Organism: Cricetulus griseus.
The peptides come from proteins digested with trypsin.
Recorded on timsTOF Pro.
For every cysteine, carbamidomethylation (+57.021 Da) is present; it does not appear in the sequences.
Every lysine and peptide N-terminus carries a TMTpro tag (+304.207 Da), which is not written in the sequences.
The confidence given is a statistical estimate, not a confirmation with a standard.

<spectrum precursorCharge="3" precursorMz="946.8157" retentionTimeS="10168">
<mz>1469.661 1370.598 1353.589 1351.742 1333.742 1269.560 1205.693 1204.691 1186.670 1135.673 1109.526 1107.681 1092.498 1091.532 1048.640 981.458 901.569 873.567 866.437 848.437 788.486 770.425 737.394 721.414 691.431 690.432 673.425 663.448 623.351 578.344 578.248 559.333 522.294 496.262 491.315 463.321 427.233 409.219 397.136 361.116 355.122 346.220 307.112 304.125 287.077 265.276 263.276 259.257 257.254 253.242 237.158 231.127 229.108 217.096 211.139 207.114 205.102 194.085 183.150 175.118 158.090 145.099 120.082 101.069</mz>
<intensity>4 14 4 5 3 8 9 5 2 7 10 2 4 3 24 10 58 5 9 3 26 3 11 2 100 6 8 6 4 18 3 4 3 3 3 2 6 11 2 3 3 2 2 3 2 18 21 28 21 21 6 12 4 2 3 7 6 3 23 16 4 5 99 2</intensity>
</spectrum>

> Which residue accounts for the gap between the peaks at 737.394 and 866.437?
The distance between the peaks is 129.043, which fits the residue mass of glutamate (E), 129.043.

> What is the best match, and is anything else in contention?
SVSLPIFSSFVTCQDENTLSFR
ID confidence: very strong, 99%

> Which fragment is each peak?
y1: 175.118
y3: 409.219
y4: 522.294
y5: 623.351
y6: 737.394
y7: 866.437
y8: 981.458
y9: 1109.526
y10: 1269.560
y11: 1370.598
y12: 1469.661
b2: 491.315
b3: 578.344
b4: 691.431
b5: 788.486
b6: 901.569
b7: 1048.640
b8: 1135.673
y1-NH3: 158.090
y7-H2O: 848.437
y9-H2O: 1091.532
y9-NH3: 1092.498
y11-NH3: 1353.589
b4-H2O: 673.425
b9-H2O: 1204.691
b10-H2O: 1351.742
a2: 463.321
a6: 873.567
imm F: 120.082